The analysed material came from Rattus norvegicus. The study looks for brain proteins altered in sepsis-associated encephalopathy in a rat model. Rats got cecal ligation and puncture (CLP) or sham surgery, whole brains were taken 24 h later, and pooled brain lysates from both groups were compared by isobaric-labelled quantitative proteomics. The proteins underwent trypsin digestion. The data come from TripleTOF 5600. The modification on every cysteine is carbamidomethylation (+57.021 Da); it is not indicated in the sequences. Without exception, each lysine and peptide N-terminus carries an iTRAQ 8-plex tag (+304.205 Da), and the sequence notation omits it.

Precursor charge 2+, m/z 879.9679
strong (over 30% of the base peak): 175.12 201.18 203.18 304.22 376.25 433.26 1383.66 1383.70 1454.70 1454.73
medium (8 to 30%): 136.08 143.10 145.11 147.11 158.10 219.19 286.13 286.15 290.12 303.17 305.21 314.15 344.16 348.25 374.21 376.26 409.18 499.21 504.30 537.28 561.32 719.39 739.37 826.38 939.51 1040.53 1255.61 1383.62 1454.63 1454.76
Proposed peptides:
1. AGAGSATLSMAYAGAR, probability 99%
Modifications: only the fixed ones; Theoretical neutral mass: 1757.9037 Da; Precursor error: +10.0 ppm; Intensity explained: 43%; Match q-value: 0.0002
Peaks accounted for:
ion	m/z
Imm-Y	136.08
y1	175.12
y3-NH3	286.15
int(SMA)	290.12
y3	303.17
a1	348.25
y4	374.21
b1	376.25
b2	433.26
b3	504.30
y5	537.28
b4	561.32
b6	719.39
y8	826.38
y10	1040.53
y13	1255.61
y15	1383.66